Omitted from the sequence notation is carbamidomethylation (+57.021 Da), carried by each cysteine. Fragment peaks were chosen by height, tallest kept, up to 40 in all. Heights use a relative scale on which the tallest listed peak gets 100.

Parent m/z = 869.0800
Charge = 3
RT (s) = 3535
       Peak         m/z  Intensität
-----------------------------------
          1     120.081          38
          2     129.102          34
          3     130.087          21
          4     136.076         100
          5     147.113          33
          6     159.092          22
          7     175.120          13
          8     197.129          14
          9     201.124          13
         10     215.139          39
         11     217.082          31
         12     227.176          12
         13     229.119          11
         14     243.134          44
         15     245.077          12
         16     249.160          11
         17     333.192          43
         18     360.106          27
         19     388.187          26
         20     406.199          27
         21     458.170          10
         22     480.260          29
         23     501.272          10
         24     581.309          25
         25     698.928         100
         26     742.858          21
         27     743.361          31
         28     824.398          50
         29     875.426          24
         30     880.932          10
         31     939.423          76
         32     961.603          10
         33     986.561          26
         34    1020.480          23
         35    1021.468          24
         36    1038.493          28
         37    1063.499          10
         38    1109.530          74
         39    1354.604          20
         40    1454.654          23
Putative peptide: ELYLQNNYLTDEGLDNETFWK, probability 99%
PTMs: none; Monoisotopic mass: 2604.2020 Da; Error: +6.2 ppm; From protein: Podocan (PODN, Q7Z5L7); Position in protein: 266-286; Organism: Homo sapiens; Order not fixed by the main ion series: E1-L2, L4-N7, T10-E12, G13-L14, N16-E17
Fragment annotation: 120.081 -> imm. F | 129.102 -> y1-H2O+ | 130.087 -> y1-NH3+ | 136.076 -> imm. Y | 147.113 -> y1+ | 159.092 -> imm. W | 201.124 -> int. LD-CO | 215.139 -> a2+ | 217.082 -> int. TD | 229.119 -> int. LD | 243.134 -> b2+ | 245.077 -> int. DE | 333.192 -> y2+ | 388.187 -> b3-H2O+ | 406.199 -> b3+ | 480.260 -> y3+ | 501.272 -> b4-H2O+ | 581.309 -> y4+ | 824.398 -> y6+ | 875.426 -> b7+ | 939.423 -> y7+ | 1020.480 -> b8-H2O+ | 1021.468 -> b8-NH3+ | 1038.493 -> b8+ | 1109.530 -> y9+ | 1454.654 -> y12+

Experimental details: Material from Homo sapiens was analysed. The digesting enzyme was trypsin. Tandem mass spectra were obtained by HCD.